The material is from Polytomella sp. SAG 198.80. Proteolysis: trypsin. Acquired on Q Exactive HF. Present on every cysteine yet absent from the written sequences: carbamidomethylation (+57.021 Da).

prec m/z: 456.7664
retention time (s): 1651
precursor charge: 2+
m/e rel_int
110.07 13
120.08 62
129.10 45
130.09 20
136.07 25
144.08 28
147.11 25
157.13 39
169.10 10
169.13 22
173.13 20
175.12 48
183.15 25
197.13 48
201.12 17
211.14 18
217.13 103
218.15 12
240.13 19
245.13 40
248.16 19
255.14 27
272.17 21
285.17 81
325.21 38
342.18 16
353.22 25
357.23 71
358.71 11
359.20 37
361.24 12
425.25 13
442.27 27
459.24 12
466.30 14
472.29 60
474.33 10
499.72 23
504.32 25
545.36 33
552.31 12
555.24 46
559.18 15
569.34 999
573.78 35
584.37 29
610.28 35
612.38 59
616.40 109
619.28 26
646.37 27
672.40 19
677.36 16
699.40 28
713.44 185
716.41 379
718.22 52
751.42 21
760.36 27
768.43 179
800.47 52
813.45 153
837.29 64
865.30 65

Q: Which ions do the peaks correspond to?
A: 175.12 (y1 +R), 272.17 (y2 +P), 359.20 (y3 +S), 472.29 (y4 +L), 569.34 (y5 +P), 285.17 (y5++), 716.41 (y6 +F), 358.71 (y6++), 813.45 (y7 +P), 197.13 (b2 +VP), 255.14 (y2-NH3), 342.18 (y3-NH3), 552.31 (y5-NH3), 169.13 (a2), 173.13 (internal LS-CO), 183.15 (internal PL-CO), 201.12 (internal LS), 211.14 (internal PL), 217.13 (internal PF-CO), 245.13 (internal PF), 120.08 (imm F)

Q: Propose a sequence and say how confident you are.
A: VPFPLSPR [99%]

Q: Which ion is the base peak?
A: Identity of m/z 569.34: y5 - the last 5 residues (PLSPR), charge 1+.

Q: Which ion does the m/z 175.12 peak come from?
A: It is y1 at m/z 175.12: the last residue (R), charge 1+.

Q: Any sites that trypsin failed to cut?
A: No, none.